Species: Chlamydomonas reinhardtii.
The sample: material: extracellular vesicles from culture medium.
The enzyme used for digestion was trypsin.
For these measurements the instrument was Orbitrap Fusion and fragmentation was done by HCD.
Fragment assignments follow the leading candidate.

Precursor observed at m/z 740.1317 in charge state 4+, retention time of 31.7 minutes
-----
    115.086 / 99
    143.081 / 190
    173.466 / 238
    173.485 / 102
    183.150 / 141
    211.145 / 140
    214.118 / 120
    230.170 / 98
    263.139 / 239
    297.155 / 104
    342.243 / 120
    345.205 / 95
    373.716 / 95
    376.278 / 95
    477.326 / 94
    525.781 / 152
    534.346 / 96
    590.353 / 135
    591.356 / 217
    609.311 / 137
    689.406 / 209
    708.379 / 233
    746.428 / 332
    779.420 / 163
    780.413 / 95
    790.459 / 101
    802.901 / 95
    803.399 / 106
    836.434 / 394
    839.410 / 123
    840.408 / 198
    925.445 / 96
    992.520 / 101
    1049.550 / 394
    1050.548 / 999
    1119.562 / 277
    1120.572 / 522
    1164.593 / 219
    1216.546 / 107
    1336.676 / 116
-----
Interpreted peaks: none made
Rank 1: not identified
Measured neutral mass: 2956.498 Da